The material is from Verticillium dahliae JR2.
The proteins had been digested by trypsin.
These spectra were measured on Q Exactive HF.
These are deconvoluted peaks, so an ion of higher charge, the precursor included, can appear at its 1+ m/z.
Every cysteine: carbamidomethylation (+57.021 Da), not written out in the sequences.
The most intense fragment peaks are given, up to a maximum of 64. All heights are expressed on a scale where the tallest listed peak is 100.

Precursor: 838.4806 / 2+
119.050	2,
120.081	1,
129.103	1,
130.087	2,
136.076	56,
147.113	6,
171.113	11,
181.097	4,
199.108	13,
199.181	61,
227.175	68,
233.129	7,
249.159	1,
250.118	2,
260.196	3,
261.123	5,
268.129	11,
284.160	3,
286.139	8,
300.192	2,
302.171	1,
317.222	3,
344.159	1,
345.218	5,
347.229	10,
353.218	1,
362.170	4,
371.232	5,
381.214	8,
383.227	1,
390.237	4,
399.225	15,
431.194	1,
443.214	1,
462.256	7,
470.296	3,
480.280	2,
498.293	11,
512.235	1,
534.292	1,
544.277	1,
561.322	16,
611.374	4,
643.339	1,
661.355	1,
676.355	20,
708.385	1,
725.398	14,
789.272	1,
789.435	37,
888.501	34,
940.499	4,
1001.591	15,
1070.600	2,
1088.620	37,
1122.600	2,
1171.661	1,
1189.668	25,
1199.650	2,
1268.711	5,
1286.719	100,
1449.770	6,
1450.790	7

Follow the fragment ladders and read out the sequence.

Precursor at m/z 838.4806 and 2+, hence neutral mass 1674.947 Da.

y series, read from the C-terminus, starting from water plus a proton (19.018):
y1 147.113: +128.095 = K
y2 260.196: +113.083 = L/I
y3 347.229: +87.033 = S
y4 462.256: +115.027 = D
y5 561.322: +99.066 = V
y6 676.355: +115.033 = D
y7 789.435: +113.080 = L/I
y8 888.501: +99.066 = V
y9 1001.591: +113.090 = L/I
y10 1088.620: +87.029 = S
y11 1189.668: +101.048 = T
y12 1286.719: +97.051 = P
y13 1449.770: +163.051 = Y
Last y ion to whole peptide (MH+): 226.18 = a gap consistent with L/I + L/I

Starting from a proton (1.007), the b series reads from the N-terminus:
b2 227.175: +226.168 = a gap consistent with L/I + L/I
b3 390.237: +163.062 = Y

Result: {226.168}YPTSLVLDVDSLK, incomplete where a mass is shown. L is written for L/I.

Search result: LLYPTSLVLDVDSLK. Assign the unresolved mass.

226.168: LL, 226.168 by calculation
The whole peptide comes to 1674.944 Da, against 1674.947 measured.

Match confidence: near certain
Labelled peaks: 1286.72 y12 | 227.18 b2 | 199.18 a2 | 136.08 imm Y | 789.44 y7 | 1088.62 y10 | 888.50 y8 | 1189.67 y11 | 676.36 y6 | 561.32 y5 | 1001.59 y9 | 399.23 int. PTSL | 725.40 y13^2+ | 199.11 int. PT | 171.11 int. PT-28 | 498.29 int. PTSLV | 268.13 int. PTS-18 | 347.23 y3 | 286.14 int. PTS | 462.26 y4 | 233.13 int. YP-28 | 1449.77 y13 | 147.11 y1 | 1268.71 y12-18 | 261.12 int. YP | 611.37 int. PTSLVL | 362.17 int. YPT | 181.10 int. PT-18 | 390.24 b3 | 284.16 int. TSL-18 | 260.20 y2 | 300.19 int. SLV | 130.09 y1-17 | 1070.60 y10-18 | 302.17 int. TSL | 129.10 y1-18 | 1171.66 y11-18 | 443.21 int. LDVD | 344.16 int. YPT-18